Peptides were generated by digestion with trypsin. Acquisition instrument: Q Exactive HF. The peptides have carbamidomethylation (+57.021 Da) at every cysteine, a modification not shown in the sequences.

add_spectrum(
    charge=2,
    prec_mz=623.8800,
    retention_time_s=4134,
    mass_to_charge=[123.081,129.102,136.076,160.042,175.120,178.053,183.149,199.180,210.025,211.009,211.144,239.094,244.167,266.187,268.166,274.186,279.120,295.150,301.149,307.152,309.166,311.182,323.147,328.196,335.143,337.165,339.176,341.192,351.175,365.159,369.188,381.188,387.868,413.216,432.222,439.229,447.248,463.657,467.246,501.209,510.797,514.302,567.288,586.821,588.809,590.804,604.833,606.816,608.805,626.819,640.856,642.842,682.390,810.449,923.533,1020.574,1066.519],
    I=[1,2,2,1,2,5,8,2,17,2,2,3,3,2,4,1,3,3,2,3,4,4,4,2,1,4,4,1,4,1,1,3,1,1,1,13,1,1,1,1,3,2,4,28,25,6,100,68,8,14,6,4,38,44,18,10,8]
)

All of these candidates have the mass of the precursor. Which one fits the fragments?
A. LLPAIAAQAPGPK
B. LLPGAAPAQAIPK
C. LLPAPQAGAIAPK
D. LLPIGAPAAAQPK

D - LLPIGAPAAAQPK.

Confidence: secure
Assignments:
y9: 810.45
y7: 682.39
y10: 923.53
int(PAAAQ): 439.23
int(PIG): 268.17
y2: 244.17
y11++: 510.80
y1-H2O: 129.10
a2: 199.18
y5: 514.30